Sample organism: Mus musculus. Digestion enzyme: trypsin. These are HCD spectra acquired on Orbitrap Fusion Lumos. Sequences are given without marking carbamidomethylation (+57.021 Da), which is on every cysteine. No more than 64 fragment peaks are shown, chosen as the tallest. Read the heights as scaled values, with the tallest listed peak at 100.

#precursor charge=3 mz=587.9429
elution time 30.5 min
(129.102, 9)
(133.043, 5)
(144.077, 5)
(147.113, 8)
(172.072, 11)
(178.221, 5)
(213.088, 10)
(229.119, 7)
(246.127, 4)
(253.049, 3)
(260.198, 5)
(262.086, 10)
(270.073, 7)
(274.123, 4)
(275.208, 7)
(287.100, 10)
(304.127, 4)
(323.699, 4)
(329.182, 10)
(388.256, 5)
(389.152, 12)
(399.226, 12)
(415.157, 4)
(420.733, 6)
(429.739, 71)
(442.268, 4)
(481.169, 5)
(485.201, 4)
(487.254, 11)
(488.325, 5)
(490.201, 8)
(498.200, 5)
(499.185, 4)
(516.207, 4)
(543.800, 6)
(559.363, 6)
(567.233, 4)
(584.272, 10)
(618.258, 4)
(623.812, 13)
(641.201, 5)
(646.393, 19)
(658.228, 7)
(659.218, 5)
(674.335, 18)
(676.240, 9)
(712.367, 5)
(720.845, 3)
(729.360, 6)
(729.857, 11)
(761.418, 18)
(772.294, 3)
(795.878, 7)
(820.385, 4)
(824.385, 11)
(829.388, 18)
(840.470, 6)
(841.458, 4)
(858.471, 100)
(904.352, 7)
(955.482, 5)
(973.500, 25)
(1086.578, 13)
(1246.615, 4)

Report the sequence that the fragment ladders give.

A precursor at m/z 587.9429 with charge 3+ means a neutral mass of 1760.807 Da.

For the y series, read from the C-terminus and start from water plus a proton (19.018):
y1 147.113: +128.095 = K
y2 275.208: +128.095 = K
y4 488.325: +213.117 = a gap that could be G + R, or N + V
y5 559.363: +71.038 = A
y6 646.393: +87.030 = S
y7 761.418: +115.025 = D
y8 858.471: +97.053 = P
y9 973.500: +115.029 = D
y10 1086.578: +113.078 = L/I
y11 1246.615: +160.037 = C(+57.02)
Beyond the last y ion, up to the whole peptide (MH+): 515.20 = an unresolved gap

The b-ion series, read from the N-terminus, with a start of 1.007 (one proton):
b2 172.072: +171.065 = a gap that could be G + N
b3 287.100: +115.028 = D
b4 415.157: +128.057 = Q
b5 516.207: +101.050 = T
b6 676.240: +160.033 = C(+57.02)
b8 904.352: +228.112 = a gap that could be D + L/I, or E + V, or M + P

That gives <gap 171.065>DQTCLDPDSA<gap 213.117>KK; these steps do not settle the rest. Leu and Ile weigh the same, so both are written L.

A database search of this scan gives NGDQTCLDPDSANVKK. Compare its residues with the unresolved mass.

The gap of 171.065 is NG, calculated 171.064.
The gap of 213.117 is NV, calculated 213.111.
The peptide's calculated mass is 1760.800 Da.

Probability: 99%
Peak assignments: 858.47 = y8 | 429.74 = y8^2 | 973.50 = y9 | 646.39 = y6 | 674.34 = y12^2 | 761.42 = y7 | 623.81 = y11^2 | 1086.58 = y10 | 389.15 = int(CLD) | 729.86 = y13-17^2 | 824.39 = y15^2 | 172.07 = b2 | 487.25 = y9^2 | 287.10 = b3 | 213.09 = int(DP) | 584.27 = int(PDSANV) | 262.09 = int(TC) | 676.24 = b6 | 129.10 = y1-18 | 147.11 = y1 | 490.20 = int(TCLD) | 270.07 = b3-17 | 658.23 = b6-18 | 229.12 = int(LD) | 795.88 = y14^2 | 275.21 = y2 | 904.35 = b8 | 559.36 = y5 | 420.73 = y8-18^2 | 840.47 = y8-18 | 543.80 = y10^2 | 729.36 = y13-18^2 | 144.08 = a2 | 133.04 = immonium C(cam) | 659.22 = b6-17 | 488.33 = y4 | 955.48 = y9-18 | 498.20 = b5-18 | 274.12 = int(CL) | 323.70 = y6^2 | 1246.62 = y11 | 516.21 = b5 | 415.16 = b4 | 246.13 = int(CL-28) | 485.20 = int(PDSAN) | 499.19 = b5-17 | 772.29 = b7-17